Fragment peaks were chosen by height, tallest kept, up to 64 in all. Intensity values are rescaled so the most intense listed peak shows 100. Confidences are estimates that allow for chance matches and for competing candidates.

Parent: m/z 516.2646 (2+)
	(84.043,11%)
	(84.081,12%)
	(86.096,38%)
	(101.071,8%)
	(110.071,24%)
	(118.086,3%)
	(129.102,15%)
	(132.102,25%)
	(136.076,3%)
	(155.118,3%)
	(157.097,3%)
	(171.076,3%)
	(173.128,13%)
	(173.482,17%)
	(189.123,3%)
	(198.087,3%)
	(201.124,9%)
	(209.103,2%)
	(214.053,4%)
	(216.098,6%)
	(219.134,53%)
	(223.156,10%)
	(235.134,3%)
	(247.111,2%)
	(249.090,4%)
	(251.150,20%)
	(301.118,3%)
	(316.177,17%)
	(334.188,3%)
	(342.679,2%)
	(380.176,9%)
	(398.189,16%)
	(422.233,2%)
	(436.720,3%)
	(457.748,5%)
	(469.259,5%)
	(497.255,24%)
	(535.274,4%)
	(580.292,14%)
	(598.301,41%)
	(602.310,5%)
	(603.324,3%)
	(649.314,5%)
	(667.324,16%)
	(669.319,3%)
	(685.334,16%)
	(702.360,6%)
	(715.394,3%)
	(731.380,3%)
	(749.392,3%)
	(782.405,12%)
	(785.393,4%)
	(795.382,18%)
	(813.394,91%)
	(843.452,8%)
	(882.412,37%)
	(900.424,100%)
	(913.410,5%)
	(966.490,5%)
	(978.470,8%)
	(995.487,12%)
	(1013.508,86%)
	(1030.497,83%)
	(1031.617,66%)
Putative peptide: HLM(+15.99)VTSQSL [0.99]
Modified residues: oxidation on M3
Calculated mass: 1030.5117 Da
Precursor mass error: +2.8 ppm
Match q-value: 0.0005
From protein: DCC-interacting protein 13-beta (APPL2, Q8NEU8)
Position in protein: 536-544
Organism: Homo sapiens
Stretches of unproven order: H1-L2
Peak labels: 132.102 y1 +L, 219.134 y2 +S, 535.274 y5 +TSQ, 251.150 b2 +HL, 398.189 b3 +M(+15.99), 497.255 b4 +V, 598.301 b5 +T, 685.334 b6 +S, 813.394 b7 +Q, 900.424 b8 +S, 201.124 y2-H2O, 334.188 b3-CH4SO, 380.176 b3-H2O, 580.292 b5-H2O, 667.324 b6-H2O, 749.392 b7-CH4SO, 795.382 b7-H2O, 882.412 b8-H2O, 223.156 a2, 469.259 a4, 785.393 a7, 198.087 internal SQ-H2O, 216.098 internal SQ, 247.111 internal M(+15.99)V, 84.043 imm. Q-NH3, 86.096 imm. L/I, 101.071 imm. Q, 110.071 imm. H

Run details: The sample derives from Homo sapiens. The sample: run type: fraction series; strain: SK-N-MC expressing HLA-A*02:01; material: cells; health: Ewing sarcoma; treatment: untreated; extract: HLA class I peptides (bb7.2 immunoprecipitation); fraction: 8. Take into account that no protease digestion was applied to these peptides. Acquired on Orbitrap Fusion.